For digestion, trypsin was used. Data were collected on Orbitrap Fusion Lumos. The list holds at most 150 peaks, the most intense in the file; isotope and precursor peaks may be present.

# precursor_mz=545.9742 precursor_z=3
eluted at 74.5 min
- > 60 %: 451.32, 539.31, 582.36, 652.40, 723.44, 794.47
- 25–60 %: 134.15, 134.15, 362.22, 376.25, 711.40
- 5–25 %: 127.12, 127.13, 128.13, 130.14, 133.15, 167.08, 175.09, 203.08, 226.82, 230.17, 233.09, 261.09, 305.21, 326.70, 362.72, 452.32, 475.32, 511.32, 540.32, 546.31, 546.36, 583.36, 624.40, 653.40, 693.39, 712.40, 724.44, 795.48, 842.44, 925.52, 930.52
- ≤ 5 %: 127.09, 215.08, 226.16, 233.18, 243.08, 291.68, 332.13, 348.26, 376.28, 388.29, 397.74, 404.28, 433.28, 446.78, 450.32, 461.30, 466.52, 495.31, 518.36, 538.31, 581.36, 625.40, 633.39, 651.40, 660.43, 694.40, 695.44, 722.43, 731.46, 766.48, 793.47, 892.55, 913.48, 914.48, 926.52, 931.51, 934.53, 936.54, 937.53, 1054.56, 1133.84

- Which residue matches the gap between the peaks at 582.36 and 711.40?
  They sit 129.04 apart, and that matches glutamate (E) (residue mass 129.04).

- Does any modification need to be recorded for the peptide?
  Modified: yes (a TMTpro tag on the N-terminus and a TMTpro tag on K9).

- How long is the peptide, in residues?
  9 residues.

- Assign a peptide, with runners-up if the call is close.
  {"[+304.2071]-AYIAAMEMK[+304.2071]": "confident"}

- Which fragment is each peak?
  127.12 (reporter), 127.13 (reporter), 128.13 (reporter), 130.14 (reporter), 133.15 (reporter), 134.15 (reporter), 134.15 (reporter), 175.09 (internal AM-CO), 203.08 (internal AM), 226.16 (y1++), 233.09 (internal ME-CO), 243.08 (internal ME-H2O), 261.09 (internal ME), 291.68 (y2++), 305.21 (whole tag), 332.13 (internal AME), 348.26 (a1), 376.25 (b1), 451.32 (y1), 452.32 (y1 isotope), 511.32 (a2), 539.31 (b2), 540.32 (b2 isotope), 582.36 (y2), 583.36 (y2 isotope), 624.40 (a3), 625.40 (a3 isotope), 652.40 (b3), 653.40 (b3 isotope), 693.39 (y3-H2O), 694.40 (y3-H2O isotope), 695.44 (a4), 711.40 (y3), 712.40 (y3 isotope), 723.44 (b4), 724.44 (b4 isotope), 766.48 (a5), 794.47 (b5), 795.48 (b5 isotope), 842.44 (y4), 913.48 (y5), 914.48 (y5 isotope), 925.52 (b6), 926.52 (b6 isotope), 1054.56 (b7)

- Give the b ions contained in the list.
  b1, b2, b3, b4, b5, b6 and b7.

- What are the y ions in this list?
  y1, y2, y3, y4 and y5.

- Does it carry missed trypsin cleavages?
  None were missed.

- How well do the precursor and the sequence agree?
  The calculated m/z is 545.9746, so the error is -0.8 ppm.